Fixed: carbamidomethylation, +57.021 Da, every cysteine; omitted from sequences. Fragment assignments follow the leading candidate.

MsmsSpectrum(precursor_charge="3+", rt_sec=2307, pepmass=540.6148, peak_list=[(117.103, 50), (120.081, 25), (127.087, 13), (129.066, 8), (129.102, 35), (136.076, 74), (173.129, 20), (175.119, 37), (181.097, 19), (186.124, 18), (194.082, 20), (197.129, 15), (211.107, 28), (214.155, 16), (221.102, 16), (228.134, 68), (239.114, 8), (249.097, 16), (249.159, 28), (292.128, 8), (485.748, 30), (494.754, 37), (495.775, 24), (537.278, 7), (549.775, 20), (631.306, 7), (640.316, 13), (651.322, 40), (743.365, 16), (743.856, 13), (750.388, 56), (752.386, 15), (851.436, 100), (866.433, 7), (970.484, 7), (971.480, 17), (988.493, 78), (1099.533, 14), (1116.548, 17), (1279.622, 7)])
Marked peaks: 175.119 = y1 +R; 537.278 = y4 +NTF; 651.322 = y5 +N; 750.388 = y6 +V; 851.436 = y7 +T; 988.493 = y8 +H; 494.754 = y8^2; 1116.548 = y9 +Q; 1279.622 = y10 +Y; 640.316 = y10^2; 228.134 = b2 +VQ; 970.484 = y8-18; 971.480 = y8-17; 485.748 = y8-18^2; 1099.533 = y9-17; 549.775 = y9-18^2; 631.306 = y10-18^2; 211.107 = b2-17; 221.102 = internal HT-18; 239.114 = internal HT; 292.128 = internal YQ; 120.081 = immonium F; 136.076 = immonium Y
Proposed sequence: VQIYQHTVNNTFR
Estimated probability: 0.99
Other possibilities: nothing close
Modified residues: none; Monoisotopic mass: 1618.8216 Da; Mass error: +0.6 ppm; Intensity explained: 68%; Bond coverage: 9 of 12; Neutral mass: 1618.823 Da

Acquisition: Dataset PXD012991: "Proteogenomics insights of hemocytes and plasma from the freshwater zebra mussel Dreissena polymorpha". The sample originates from Dreissena polymorpha. Cleavage enzyme: trypsin. Measured on Q Exactive.